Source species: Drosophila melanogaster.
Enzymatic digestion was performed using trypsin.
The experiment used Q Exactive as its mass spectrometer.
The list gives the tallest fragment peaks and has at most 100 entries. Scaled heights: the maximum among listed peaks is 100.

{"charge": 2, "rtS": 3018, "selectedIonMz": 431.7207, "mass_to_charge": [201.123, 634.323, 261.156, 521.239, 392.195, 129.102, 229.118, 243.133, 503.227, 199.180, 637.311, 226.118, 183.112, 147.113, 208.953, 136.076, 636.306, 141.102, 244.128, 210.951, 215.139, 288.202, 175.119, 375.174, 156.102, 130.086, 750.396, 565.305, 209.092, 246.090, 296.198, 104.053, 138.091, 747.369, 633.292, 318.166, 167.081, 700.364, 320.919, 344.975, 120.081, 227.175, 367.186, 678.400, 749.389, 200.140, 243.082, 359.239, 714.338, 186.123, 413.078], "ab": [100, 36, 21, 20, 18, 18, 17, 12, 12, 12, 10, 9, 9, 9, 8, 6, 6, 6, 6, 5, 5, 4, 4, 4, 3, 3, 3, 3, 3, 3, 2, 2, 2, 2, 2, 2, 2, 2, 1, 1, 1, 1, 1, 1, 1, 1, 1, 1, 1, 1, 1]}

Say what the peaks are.
* 104.05 = immonium M
* 129.10 = y1-H2O
* 130.09 = y1-NH3
* 147.11 = y1
* 199.18 = internal LI-CO
* 201.12 = a2
* 215.14 = internal IE-CO
* 227.18 = internal LI
* 229.12 = b2
* 243.13 = internal IE
* 244.13 = y2-NH3
* 246.09 = internal MN
* 261.16 = y2
* 392.20 = y3
* 503.23 = y4-H2O
* 521.24 = y4
* 634.32 = y5

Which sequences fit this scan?
DLIEMNK
Reliability: confident

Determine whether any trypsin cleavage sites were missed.
Zero missed sites.

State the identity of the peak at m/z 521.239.
The peak at m/z 521.239 comes from y4, that is, the last 4 residues (EMNK), charge 1+.

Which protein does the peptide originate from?
Male fertility factor kl3 (kl-3, A8Y5B7), residues 3186 to 3192.